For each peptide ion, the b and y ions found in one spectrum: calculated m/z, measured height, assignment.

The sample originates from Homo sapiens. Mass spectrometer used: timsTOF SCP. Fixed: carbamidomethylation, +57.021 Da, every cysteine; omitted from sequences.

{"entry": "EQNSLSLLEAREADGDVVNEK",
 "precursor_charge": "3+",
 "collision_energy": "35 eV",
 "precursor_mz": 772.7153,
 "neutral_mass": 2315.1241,
 "mz": [390.198, 489.267, 651.818, 716.339, 772.881, 872.939, 929.481, 972.997, 1030.019, 1085.547],
 "rel_int": [628, 507, 833, 757, 696, 825, 68, 659, 999, 68],
 "ann": ["y3", "y4", "y12(2+)", "y13(2+)", "y14(2+)", "y16(2+)", "y17(2+)", "y18(2+)", "y19(2+)", "b10"]}

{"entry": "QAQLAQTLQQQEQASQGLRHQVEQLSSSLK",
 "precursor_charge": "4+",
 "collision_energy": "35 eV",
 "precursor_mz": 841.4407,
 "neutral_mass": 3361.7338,
 "mz": [328.162, 441.246, 512.283, 634.377, 706.386, 934.503, 990.547, 1054.546, 1127.083],
 "rel_int": [453, 889, 554, 411, 839, 999, 378, 504, 646],
 "ann": ["b3", "b4", "b5", "y6", "y12(2+)", "y17(2+)", "y9", "b19(2+)", "y20(2+)"]}

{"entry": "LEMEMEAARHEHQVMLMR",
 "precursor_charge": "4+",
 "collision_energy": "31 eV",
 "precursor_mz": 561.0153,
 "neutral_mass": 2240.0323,
 "mz": [243.134, 275.646, 419.243, 457.739, 531.241, 550.284, 649.352, 668.840, 704.358, 739.877, 777.411, 804.398, 869.919, 914.470, 934.440, 1064.481, 1180.571],
 "rel_int": [328, 490, 433, 999, 485, 457, 757, 599, 309, 623, 642, 514, 271, 95, 913, 395, 400],
 "ann": ["b2", "y4(2+)", "y3", "y7(2+)", "b9(2+)", "y4", "y5", "y10(2+)", "y11(2+)", "y12(2+)", "y6", "y13(2+)", "y14(2+)", "y7", "y15(2+)", "y17(2+)", "y9"]}

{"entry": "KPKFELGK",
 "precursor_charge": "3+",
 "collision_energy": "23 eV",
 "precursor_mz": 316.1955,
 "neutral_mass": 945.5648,
 "mz": [226.155, 317.218, 354.250, 409.742, 446.261, 501.318, 593.329, 630.361, 721.424],
 "rel_int": [406, 715, 446, 669, 654, 304, 629, 325, 999],
 "ann": ["b2", "y3", "b3", "y7(2+)", "y4", "b4", "y5", "b5", "y6"]}

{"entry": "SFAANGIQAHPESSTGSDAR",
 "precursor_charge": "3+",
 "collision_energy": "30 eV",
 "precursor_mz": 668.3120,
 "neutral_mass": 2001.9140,
 "mz": [235.108, 246.156, 306.145, 377.182, 503.725, 548.246, 572.255, 607.773, 661.330, 671.803, 728.345, 756.856, 780.348, 789.389, 813.877, 849.396, 884.914, 909.391, 958.448, 1006.444],
 "rel_int": [816, 572, 999, 572, 443, 308, 113, 848, 362, 875, 529, 654, 313, 292, 502, 519, 508, 454, 529, 140],
 "ann": ["b2", "y2", "b3", "b4", "y10(2+)", "b6", "y11(2+)", "y12(2+)", "b7", "y13(2+)", "y14(2+)", "y15(2+)", "y8", "b8", "y16(2+)", "y17(2+)", "y18(2+)", "y9", "y19(2+)", "y10"]}

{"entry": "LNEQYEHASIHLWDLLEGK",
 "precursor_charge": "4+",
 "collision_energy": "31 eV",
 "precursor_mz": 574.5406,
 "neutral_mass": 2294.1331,
 "mz": [228.134, 333.177, 446.261, 487.271, 493.222, 555.801, 559.345, 674.372, 691.377, 718.352, 759.907, 824.428, 860.451, 905.960, 969.989, 973.535, 1072.469, 1185.553, 1223.678],
 "rel_int": [251, 999, 632, 727, 591, 679, 822, 598, 652, 435, 673, 652, 537, 564, 591, 768, 353, 279, 455],
 "ann": ["b2", "y3", "y4", "y8(2+)", "b8(2+)", "y9(2+)", "y5", "y6", "y12(2+)", "b12(2+)", "y13(2+)", "y14(2+)", "y7", "y15(2+)", "y16(2+)", "y8", "b9", "b10", "y10"]}

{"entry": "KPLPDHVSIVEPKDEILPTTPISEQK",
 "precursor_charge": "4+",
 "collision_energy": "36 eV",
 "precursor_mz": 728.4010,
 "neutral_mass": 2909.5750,
 "mz": [275.171, 339.239, 344.692, 351.195, 394.227, 401.719, 404.214, 436.292, 437.743, 491.246, 494.285, 500.769, 543.819, 551.319, 557.311, 604.330, 608.340, 656.867, 688.378, 701.383, 778.428, 787.446, 799.935, 802.430, 842.949, 848.462, 874.478, 899.491, 903.478, 956.033, 962.517, 987.562, 1000.531, 1004.559, 1019.059, 1055.083, 1062.575, 1086.631, 1105.607, 1113.615, 1215.673, 1226.699],
 "rel_int": [202, 345, 561, 853, 450, 309, 182, 158, 335, 518, 258, 989, 248, 156, 260, 224, 389, 187, 224, 999, 442, 168, 245, 632, 618, 253, 224, 420, 401, 719, 255, 90, 659, 124, 221, 258, 209, 129, 175, 282, 51, 141],
 "ann": ["y2", "b3", "b6(2+)", "y6(2+)", "b7(2+)", "y7(2+)", "y3", "b4", "b8(2+)", "y4", "b9(2+)", "y9(2+)", "b10(2+)", "b5", "y10(2+)", "y5", "b11(2+)", "b12(2+)", "b6", "y6", "b14(2+)", "b7", "y14(2+)", "y7", "b15(2+)", "y15(2+)", "b8", "b16(2+)", "y8", "b17(2+)", "y17(2+)", "b9", "y9", "b18(2+)", "y18(2+)", "b19(2+)", "y19(2+)", "b10", "b20(2+)", "y10", "b11", "y11"]}

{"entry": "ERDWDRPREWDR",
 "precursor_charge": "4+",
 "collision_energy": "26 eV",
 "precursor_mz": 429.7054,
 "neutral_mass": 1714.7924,
 "mz": [286.151, 290.146, 294.132, 401.178, 429.696, 429.714, 476.225, 587.257, 605.268, 702.284],
 "rel_int": [549, 628, 774, 559, 999, 920, 466, 638, 466, 99],
 "ann": ["b2", "y2", "b4(2+)", "b3", "b6(2+)", "y6(2+)", "y3", "b4", "y4", "b5"]}

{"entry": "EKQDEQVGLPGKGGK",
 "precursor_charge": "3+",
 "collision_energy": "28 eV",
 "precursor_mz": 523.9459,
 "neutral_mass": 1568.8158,
 "mz": [258.145, 261.156, 272.166, 357.219, 379.669, 386.203, 389.251, 429.204, 446.272, 501.230, 514.256, 543.325, 592.817, 630.273, 656.409, 656.846, 712.362, 713.430, 758.332, 812.499, 914.421],
 "rel_int": [317, 320, 489, 359, 510, 443, 162, 383, 359, 232, 630, 999, 359, 285, 359, 387, 169, 482, 703, 383, 405],
 "ann": ["b2", "y3", "y6(2+)", "y8(2+)", "b6(2+)", "b3", "y4", "b7(2+)", "y5", "b4", "b9(2+)", "y6", "y12(2+)", "b5", "y7", "y13(2+)", "b14(2+)", "y8", "b6", "y9", "b8"]}

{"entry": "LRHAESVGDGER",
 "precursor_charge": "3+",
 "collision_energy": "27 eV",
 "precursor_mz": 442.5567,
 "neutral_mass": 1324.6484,
 "mz": [204.129, 304.162, 304.169, 347.685, 360.170, 361.183, 407.251, 476.210, 478.288, 533.231, 607.331, 632.300, 694.363, 719.332],
 "rel_int": [999, 710, 699, 635, 433, 358, 716, 375, 289, 820, 589, 525, 681, 491],
 "ann": ["b3(2+)", "y2", "b5(2+)", "b6(2+)", "y7(2+)", "y3", "b3", "y4", "b4", "y5", "b5", "y6", "b6", "y7"]}

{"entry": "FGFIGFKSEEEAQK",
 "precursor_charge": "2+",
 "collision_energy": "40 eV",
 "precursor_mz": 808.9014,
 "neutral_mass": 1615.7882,
 "mz": [346.208, 352.166, 465.250, 475.251, 522.271, 604.294, 669.340, 733.336, 797.434, 820.368, 948.463, 1013.509, 1095.532, 1142.552, 1152.553, 1265.637],
 "rel_int": [680, 999, 695, 970, 413, 362, 72, 326, 138, 275, 500, 550, 166, 492, 311, 326],
 "ann": ["y3", "b3", "b4", "y4", "b5", "y5", "b6", "y6", "b7", "y7", "y8", "b9", "y9", "b10", "y10", "y11"]}